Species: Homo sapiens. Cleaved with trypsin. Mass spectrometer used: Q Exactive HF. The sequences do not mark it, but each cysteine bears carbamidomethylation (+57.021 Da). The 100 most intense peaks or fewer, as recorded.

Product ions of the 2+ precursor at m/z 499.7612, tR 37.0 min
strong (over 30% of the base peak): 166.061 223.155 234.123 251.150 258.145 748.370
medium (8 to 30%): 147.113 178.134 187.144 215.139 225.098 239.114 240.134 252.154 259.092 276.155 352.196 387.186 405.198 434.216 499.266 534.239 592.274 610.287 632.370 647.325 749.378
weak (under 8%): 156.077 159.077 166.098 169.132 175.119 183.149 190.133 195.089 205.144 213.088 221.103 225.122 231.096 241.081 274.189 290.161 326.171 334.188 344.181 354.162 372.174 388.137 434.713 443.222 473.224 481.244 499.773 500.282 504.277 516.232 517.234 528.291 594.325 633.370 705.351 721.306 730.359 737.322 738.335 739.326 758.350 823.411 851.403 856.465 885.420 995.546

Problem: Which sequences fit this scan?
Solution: LHTLEEEK
How sure: confident, 99%
Other candidates: none in contention

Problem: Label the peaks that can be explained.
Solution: 147.113 [y1], 276.155 [y2], 405.198 [y3], 534.239 [y4], 647.325 [y5], 748.370 [y6], 885.420 [y7], 443.222 [y7++], 251.150 [b2], 352.196 [b3], 594.325 [b5], 258.145 [y2-H2O], 387.186 [y3-H2O], 516.232 [y4-H2O], 730.359 [y6-H2O], 434.216 [y7-H2O++], 334.188 [b3-H2O], 705.351 [b6-H2O], 223.155 [a2], 187.144 [internal TL-CO], 215.139 [internal TL], 221.103 [internal HT-H2O], 231.096 [internal EE-CO], 239.114 [internal HT], 241.081 [internal EE-H2O], 259.092 [internal EE], 326.171 [internal TLE-H2O], 344.181 [internal TLE], 372.174 [internal LEE], 388.137 [internal EEE], 473.224 [internal TLEE], 252.154 [b2 M+1], 517.234 [y4-H2O M+1], 749.378 [y6 M+1]

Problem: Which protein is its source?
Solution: Structural maintenance of chromosomes protein 3 (SMC3, Q9UQE7), residues 200 to 207.

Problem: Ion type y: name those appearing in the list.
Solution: y1, y2, y3, y4, y5, y6 and y7.